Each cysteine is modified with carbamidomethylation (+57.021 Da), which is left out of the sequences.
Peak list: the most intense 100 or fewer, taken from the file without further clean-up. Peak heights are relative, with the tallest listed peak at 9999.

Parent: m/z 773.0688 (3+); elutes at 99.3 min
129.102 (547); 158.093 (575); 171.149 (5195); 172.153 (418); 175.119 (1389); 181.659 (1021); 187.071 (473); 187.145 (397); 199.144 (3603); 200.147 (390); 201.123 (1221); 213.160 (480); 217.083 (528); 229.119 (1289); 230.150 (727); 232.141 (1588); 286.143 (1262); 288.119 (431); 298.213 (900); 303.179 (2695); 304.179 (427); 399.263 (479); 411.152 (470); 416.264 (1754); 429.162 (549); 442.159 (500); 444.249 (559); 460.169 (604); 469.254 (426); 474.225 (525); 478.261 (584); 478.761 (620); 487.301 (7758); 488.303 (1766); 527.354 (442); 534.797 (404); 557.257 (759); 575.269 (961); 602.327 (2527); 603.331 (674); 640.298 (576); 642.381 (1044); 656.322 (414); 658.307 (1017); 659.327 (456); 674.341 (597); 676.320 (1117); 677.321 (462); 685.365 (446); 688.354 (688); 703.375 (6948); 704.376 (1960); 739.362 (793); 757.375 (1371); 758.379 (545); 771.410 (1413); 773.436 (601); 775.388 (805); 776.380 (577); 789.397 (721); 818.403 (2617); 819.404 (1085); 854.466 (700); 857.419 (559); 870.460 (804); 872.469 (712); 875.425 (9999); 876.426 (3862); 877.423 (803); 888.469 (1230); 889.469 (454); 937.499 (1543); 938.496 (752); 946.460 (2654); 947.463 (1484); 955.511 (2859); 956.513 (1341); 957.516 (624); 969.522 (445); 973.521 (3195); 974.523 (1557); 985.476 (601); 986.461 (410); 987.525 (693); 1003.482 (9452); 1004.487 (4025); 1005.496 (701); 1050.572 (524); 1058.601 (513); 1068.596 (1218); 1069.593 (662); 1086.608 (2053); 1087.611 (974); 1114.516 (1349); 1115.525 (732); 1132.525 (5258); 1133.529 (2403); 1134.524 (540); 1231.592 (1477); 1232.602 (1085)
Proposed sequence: VVVTKDETTIVEGAGDTDAIAGR - 99%
PTMs: none; Chemical formula: C97H165N27O38; Theoretical neutral mass: 2316.1809 Da; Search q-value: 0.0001; Protein: Chaperonin GroEL 2 (groEL2, P9WPE7); Position in protein: 321-343; Neutral mass: 2316.185 Da; Stretches of unproven order: E7-T8
Annotated peaks:
- 158.09: y1-NH3
- 171.15: a2
- 172.15: a2 M+1
- 175.12: y1
- 187.07: internal-EG
- 199.14: b2
- 200.15: b2 M+1
- 201.12: internal-VT
- 213.16: internal-IV
- 217.08: internal-DT
- 229.12: internal-VE
- 230.15: internal-TK
- 232.14: y2
- 286.14: internal-VEG
- 288.12: internal-TDA
- 298.21: b3
- 303.18: y3
- 304.18: y3 M+1
- 399.26: b4
- 416.26: y4
- 444.25: internal-VTKD
- 478.26: b9-H2O^2
- 478.76: b9-H2O^2 M+1
- 487.30: y5
- 488.30: y5 M+1
- 527.35: b5
- 534.80: b10-H2O^2
- 602.33: y6
- 603.33: y6 M+1
- 642.38: b6
- 685.37: y7-H2O
- 703.38: y7
- 704.38: y7 M+1
- 818.40: y8
- 819.40: y8 M+1
- 854.47: b8-H2O
- 857.42: y9-H2O
- 872.47: b8
- 875.43: y9
- 876.43: y9 M+1
- 877.42: y9 M+2
- 946.46: y10
- 947.46: y10 M+1
- 955.51: b9-H2O
- 956.51: b9-H2O M+1
- 957.52: b9-H2O M+2
- 973.52: b9
- 974.52: b9 M+1
- 985.48: y11-H2O
- 986.46: y11-NH3
- 1003.48: y11
- 1004.49: y11 M+1
- 1005.50: y11 M+2
- 1068.60: b10-H2O
- 1069.59: b10-H2O M+1
- 1086.61: b10
- 1087.61: b10 M+1
- 1114.52: y12-H2O
- 1115.53: y12-H2O M+1
- 1132.53: y12
- 1133.53: y12 M+1
- 1134.52: y12 M+2
- 1231.59: y13
- 1232.60: y13 M+1

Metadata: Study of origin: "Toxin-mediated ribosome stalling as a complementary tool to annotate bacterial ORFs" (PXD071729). The material is from Mycobacterium tuberculosis H37Rv. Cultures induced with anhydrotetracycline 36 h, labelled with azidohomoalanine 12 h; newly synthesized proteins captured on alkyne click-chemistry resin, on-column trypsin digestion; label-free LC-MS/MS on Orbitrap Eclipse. Protein cleavage by trypsin. These spectra were measured on Orbitrap Eclipse.